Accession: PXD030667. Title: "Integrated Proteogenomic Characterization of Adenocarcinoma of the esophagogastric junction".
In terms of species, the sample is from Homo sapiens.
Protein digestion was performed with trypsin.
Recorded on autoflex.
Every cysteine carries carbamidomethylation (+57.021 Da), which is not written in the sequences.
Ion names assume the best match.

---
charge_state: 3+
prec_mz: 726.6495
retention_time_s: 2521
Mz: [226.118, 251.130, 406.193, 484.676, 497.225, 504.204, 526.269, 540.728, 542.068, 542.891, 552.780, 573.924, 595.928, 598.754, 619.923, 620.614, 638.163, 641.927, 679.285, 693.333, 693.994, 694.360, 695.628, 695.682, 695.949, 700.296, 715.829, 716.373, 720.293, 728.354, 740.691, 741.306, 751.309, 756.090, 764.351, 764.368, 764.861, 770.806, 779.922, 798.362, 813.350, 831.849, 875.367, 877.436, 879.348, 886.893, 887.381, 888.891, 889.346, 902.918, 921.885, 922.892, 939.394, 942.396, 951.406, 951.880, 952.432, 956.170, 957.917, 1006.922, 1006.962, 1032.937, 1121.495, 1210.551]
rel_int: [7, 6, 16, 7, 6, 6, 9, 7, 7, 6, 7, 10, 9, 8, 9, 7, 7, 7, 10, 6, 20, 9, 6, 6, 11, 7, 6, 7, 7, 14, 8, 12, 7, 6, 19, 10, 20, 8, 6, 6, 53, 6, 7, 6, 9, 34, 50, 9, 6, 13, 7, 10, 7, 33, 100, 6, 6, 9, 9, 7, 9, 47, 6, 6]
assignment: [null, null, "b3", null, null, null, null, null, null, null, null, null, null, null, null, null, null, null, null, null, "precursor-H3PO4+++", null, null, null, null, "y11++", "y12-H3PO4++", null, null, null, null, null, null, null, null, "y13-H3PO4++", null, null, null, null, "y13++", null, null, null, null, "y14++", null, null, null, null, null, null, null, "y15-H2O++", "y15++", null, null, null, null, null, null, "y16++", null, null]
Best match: IYEFPET(ph)DDEEENKLVK, 90%
Mods: phosphorylation on T7; Formula: C93H141N20O38P; Calculated mass: 2176.9453 Da; Precursor mass error: -8.6 ppm; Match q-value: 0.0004; Protein match: Septin-7 (SEPTIN7, Q16181); Residues: 222-238; Precursor neutral mass: 2176.927 Da; Order taken from the database: P5-E6, T7-K17